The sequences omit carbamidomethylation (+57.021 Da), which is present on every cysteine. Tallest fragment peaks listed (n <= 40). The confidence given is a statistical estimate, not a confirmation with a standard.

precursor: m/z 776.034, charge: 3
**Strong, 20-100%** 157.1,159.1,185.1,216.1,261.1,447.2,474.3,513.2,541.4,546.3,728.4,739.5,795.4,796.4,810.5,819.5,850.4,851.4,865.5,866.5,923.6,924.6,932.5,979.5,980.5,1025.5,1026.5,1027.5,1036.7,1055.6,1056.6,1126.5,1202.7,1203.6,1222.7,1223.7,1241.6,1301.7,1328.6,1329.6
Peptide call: LAGYGIHDIDFVCGFDVGENK
Conf.: 90%
Alternative assignments: nothing close
Modifications: only the fixed ones
Elemental formula: C104H152N26O33S
Explained intensity: 36%
Source protein: Myo-inositol-1-phosphate synthase (Nmar_0649, A9A3B6)
Protein positions: 42-62
Protein's organism: Nitrosopumilus maritimus
Observed mass: 2325.080 Da
Interpreted peaks:
ion	m/z
a2	157.1
b2	185.1
y2	261.1
y4	447.2
y9++	513.2
y5	546.3
y8	865.5
y8 isotope	866.5
y9	1025.5
y9 isotope	1026.5
b10	1055.6
b11	1202.7
b11 isotope	1203.6
b12	1301.7

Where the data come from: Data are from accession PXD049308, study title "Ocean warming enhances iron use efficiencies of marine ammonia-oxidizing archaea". The sample was obtained from Nitrosopumilus maritimus SCM1. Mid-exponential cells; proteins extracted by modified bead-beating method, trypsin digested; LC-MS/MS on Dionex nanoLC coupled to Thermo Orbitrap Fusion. Sample conditions: strain: SCM1; material: whole cells; medium: trace metal clean medium with 1 mM ammonia. The digesting enzyme was trypsin. The experiment used Orbitrap Fusion as its mass spectrometer. Expect fragment mass errors of up to 0.5 m/z.